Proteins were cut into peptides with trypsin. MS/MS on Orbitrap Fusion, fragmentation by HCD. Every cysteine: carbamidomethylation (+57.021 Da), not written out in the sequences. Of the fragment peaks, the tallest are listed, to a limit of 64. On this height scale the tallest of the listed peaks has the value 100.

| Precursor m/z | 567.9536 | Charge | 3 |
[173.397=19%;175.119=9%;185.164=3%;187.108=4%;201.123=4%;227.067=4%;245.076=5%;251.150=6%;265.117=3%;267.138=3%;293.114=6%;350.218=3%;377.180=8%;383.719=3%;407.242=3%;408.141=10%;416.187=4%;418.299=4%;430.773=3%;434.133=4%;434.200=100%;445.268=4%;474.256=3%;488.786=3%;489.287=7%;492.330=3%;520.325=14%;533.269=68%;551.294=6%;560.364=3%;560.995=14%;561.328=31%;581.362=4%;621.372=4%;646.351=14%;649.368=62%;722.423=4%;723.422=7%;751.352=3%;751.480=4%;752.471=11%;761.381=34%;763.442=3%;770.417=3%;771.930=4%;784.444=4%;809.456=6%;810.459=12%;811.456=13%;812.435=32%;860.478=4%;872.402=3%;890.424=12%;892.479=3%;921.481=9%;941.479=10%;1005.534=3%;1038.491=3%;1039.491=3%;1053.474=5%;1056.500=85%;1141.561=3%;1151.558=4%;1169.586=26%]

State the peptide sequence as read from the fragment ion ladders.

In neutral form, the 3+ precursor at m/z 567.9536 has a mass of 1700.839 Da.

y-ion ladder, read starting at the C-terminus, from H2O plus a proton (19.018):
y1 175.119: +156.101 = R
y3 377.180: +202.061 = a mass that would fit A + M, or D + S
y4 434.200: +57.020 = G
y5 533.269: +99.069 = V
y6 646.351: +113.082 = L/I
y7 761.381: +115.030 = D
y8 890.424: +129.043 = E
y9 1053.474: +163.050 = Y
Taking the last y ion from MH+ leaves 648.37 = a gap (residues unknown)

b ions: N-terminus first, starting mass one proton (1.007):
b2 251.150: +250.143 = a mass that would fit H + L/I
b3 350.218: +99.068 = V
b4 407.242: +57.024 = G
b5 520.325: +113.083 = L/I
b6 649.368: +129.043 = E
b7 812.435: +163.067 = Y
b8 941.479: +129.044 = E
b9 1056.500: +115.021 = D
b10 1169.586: +113.086 = L/I

Partial sequence: (250.143 Da)VGLEYEDLVG(202.061 Da)R. Mass does not tell L from I, so L stands for either.

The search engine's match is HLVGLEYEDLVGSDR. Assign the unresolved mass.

250.143 Da is HL, whose residues add up to 250.143.
202.061 Da is SD, whose residues add up to 202.059.
Total: 1700.837 Da calculated, 1700.839 Da from the precursor.

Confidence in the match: confident, 99%
What each peak is: y1 = 175.119, y3 = 377.180, y4 = 434.200, y5 = 533.269, y5++ = 267.138, y6 = 646.351, y7 = 761.381, y8 = 890.424, y9 = 1053.474, b2 = 251.150, b3 = 350.218, b4 = 407.242, b5 = 520.325, b6 = 649.368, b7 = 812.435, b8 = 941.479, b9 = 1056.500, b10 = 1169.586, y4-H2O = 416.187, y8-H2O = 872.402, b9-H2O = 1038.491, a5 = 492.330, a6 = 621.372, int. ED-H2O = 227.067, int. ED = 245.076, int. EY-CO = 265.117, int. EY = 293.114, int. YED = 408.141, b9-H2O 13C = 1039.491